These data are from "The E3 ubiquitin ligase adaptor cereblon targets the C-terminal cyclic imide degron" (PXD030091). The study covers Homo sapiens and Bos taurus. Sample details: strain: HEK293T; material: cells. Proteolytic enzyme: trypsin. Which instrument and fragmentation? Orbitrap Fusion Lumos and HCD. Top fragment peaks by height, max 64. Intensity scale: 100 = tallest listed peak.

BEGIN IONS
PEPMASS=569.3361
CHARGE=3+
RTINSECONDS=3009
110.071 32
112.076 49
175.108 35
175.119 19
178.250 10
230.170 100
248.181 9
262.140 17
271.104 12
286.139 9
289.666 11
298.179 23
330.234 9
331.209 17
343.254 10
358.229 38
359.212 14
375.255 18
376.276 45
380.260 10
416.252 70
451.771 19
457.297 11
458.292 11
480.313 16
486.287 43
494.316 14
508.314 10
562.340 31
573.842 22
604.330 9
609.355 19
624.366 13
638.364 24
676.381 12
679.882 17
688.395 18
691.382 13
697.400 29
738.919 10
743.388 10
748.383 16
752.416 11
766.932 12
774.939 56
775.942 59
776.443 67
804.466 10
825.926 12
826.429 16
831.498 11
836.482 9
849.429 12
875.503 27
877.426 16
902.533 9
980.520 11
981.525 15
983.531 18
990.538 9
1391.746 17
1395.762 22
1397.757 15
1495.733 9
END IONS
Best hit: [TMT6plex]-EK[TMT6plex]DALEGEK[TMT6plex] - firm
Chemical formula: C66[13C]12H131N14[15N]3O24 | Theoretical neutral mass: 1704.9867 Da | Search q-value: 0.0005 | Neutral mass: 1704.986 Da
Peak labels: 230.170 = tag ion, 416.252 = b3^2, 376.276 = y1, 562.340 = y3, 875.503 = y6, 451.771 = b4^2, 359.212 = b1, 691.382 = y4, 831.498 = b3, 804.466 = y5, 508.314 = b5^2, 990.538 = y7, 902.533 = b4